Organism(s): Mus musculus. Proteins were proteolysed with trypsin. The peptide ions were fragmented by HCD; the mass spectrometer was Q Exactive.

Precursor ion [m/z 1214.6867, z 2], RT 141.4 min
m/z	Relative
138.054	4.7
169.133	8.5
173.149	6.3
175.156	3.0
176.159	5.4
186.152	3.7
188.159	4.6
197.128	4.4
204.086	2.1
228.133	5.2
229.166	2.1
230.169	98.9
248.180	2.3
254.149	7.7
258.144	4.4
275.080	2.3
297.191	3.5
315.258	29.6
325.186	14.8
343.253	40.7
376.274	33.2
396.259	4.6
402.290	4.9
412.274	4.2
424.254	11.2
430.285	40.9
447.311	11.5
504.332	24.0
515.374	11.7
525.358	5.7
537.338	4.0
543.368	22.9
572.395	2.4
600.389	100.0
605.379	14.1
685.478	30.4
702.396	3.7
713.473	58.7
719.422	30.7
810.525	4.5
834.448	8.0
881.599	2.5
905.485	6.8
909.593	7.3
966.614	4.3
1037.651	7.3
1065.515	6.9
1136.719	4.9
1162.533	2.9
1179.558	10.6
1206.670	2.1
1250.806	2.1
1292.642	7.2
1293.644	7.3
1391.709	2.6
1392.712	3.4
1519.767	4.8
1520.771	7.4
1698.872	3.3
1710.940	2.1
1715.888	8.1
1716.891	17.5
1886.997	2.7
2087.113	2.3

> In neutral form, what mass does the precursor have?
The expression (m/z − 1.00728) × 2 evaluates to 2427.359 Da.

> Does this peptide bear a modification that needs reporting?
Yes. To report: a TMT 6/10/11-plex tag on the N-terminus, carbamidomethylation on C13 and a TMT 6/10/11-plex tag on K20.

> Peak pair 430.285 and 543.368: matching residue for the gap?
The step is 113.083; leucine or isoleucine (L/I) has residue mass 113.084 and matches it.

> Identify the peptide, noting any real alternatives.
[+229.1629]-ISLGLPVGAVINC[+57.0215]ADNTGAK[+229.1629]
Confidence in the match: confident
Not ruled out: -

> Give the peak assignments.
internal PV-CO (169.133), internal PV (197.128), internal IN (228.133), cleaved tag (230.169), internal PVG (254.149), internal SLG (258.144), internal NC[+57.0215] (275.080), a1 (315.258), internal PVGA (325.186), b1 (343.253), y1 (376.274), a2 (402.290), b2-H2O (412.274), internal PVGAV (424.254), b2 (430.285), y2 (447.311), y3 (504.332), a3 (515.374), b3-H2O (525.358), internal PVGAVI (537.338), b3 (543.368), a4 (572.395), b4 (600.389), y4 (605.379), a5 (685.478), y5-NH3 (702.396), b5 (713.473), y5 (719.422), b6 (810.525), y6 (834.448), a7 (881.599), y7 (905.485), b7 (909.593), b8 (966.614), b9 (1037.651), y8 (1065.515), b10 (1136.719), y9-NH3 (1162.533), y9 (1179.558), y10 (1292.642), y10 iso1 (1293.644), y11 (1391.709), y11 iso1 (1392.712), y13 (1519.767), y13 iso1 (1520.771), y15-NH3 (1698.872), y15 (1715.888)

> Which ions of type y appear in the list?
y1, y2, y3, y4, y5, y6, y7, y8, y9, y10, y11, y13 and y15.

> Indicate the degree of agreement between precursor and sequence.
Expected m/z 1214.6853; deviation +1.1 ppm.

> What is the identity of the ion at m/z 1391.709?
Ion: y11. m/z: 1391.709. Corresponds to the last 11 residues (VINCADNTGAK), charge 1+.